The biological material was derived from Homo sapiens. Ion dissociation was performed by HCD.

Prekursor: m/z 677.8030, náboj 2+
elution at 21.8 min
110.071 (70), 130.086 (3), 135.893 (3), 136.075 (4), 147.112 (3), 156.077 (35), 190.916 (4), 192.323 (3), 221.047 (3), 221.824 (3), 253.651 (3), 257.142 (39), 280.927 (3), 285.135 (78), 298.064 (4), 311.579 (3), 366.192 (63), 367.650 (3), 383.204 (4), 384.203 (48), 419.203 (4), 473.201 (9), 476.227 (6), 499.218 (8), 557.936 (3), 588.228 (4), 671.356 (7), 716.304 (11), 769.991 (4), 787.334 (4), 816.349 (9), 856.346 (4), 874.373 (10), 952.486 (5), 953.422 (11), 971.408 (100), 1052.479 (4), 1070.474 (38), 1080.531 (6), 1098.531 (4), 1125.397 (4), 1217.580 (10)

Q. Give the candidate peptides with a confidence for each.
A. HFVPSAGADSETH
Est. probability: 99%

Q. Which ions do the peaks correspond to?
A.
m/z 110.071: immonium H
m/z 156.077: y1
m/z 257.142: a2
m/z 285.135: b2
m/z 366.192: b3-H2O
m/z 384.203: b3
m/z 473.201: y4
m/z 499.218: internal PSAGAD
m/z 588.228: y5
m/z 856.346: y9-H2O
m/z 971.408: y10
m/z 1070.474: y11

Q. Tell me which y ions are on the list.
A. y1, y4, y5, y10 and y11.

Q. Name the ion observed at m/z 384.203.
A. m/z 384.203 is assigned as b3, that is, the first 3 residues (HFV), charge 1+.

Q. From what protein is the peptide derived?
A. Solute carrier organic anion transporter family member 1B1 (SLCO1B1, Q9Y6L6), residues 678 to 690.